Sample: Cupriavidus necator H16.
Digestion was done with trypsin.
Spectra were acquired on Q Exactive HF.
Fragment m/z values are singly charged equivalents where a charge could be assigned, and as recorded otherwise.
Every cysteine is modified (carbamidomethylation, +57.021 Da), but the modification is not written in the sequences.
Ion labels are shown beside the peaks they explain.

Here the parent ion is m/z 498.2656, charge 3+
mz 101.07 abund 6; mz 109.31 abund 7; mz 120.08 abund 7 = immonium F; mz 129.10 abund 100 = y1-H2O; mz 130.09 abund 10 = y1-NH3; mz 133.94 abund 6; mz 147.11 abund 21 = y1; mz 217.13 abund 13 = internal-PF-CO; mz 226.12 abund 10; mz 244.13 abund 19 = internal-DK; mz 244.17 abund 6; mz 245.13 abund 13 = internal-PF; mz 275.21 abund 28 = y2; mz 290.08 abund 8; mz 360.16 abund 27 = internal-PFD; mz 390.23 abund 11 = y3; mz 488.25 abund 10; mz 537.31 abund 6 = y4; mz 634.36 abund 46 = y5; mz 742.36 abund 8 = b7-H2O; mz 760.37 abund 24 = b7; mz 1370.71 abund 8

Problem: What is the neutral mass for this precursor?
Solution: Neutral mass: 1491.775 Da; formula: (m/z − 1.00728) × 3.

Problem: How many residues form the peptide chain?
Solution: 13 residues.

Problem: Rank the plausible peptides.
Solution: KICEATGVPFDKK
Est. probability: 99%
Lower-ranked matches: none in contention

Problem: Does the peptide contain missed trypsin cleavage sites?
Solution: Missed sites: 2, after K1 and K12.

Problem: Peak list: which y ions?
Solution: y1, y2, y3, y4 and y5.

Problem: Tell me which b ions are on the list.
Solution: b7.